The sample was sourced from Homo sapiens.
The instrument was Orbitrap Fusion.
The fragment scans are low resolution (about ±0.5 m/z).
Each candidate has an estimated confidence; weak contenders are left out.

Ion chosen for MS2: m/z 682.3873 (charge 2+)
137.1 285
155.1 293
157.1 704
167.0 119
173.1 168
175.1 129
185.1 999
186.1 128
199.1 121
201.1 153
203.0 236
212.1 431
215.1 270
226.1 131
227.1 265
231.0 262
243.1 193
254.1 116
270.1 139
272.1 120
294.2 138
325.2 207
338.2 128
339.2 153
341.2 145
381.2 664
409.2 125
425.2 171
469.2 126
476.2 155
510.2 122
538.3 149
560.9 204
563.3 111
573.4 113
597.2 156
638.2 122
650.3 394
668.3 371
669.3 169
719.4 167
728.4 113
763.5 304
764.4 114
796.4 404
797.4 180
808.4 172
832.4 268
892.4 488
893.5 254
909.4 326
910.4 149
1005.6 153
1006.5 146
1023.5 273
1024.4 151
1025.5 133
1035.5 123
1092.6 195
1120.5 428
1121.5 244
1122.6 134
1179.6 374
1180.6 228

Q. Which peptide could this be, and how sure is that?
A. ALSSLELSSHLAK(+8)
Posterior probability: 99%
Alternatives: none found

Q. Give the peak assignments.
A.
* 155.1 = y1
* 226.1 = y2
* 339.2 = y3
* 476.2 = y4
* 563.3 = y5
* 650.3 = y6
* 763.5 = y7
* 892.4 = y8
* 1005.6 = y9
* 1092.6 = y10
* 1179.6 = y11
* 185.1 = b2
* 272.1 = b3
* 137.1 = y1-H2O
* 167.0 = b2-H2O
* 254.1 = b3-H2O
* 341.2 = b4-H2O
* 1120.5 = b11-H2O
* 157.1 = a2
* 764.4 = y7 M+1
* 893.5 = y8 M+1
* 1121.5 = b11-H2O M+1
* 1180.6 = y11 M+1

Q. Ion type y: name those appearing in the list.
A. y1, y2, y3, y4, y5, y6, y7, y8, y9, y10 and y11.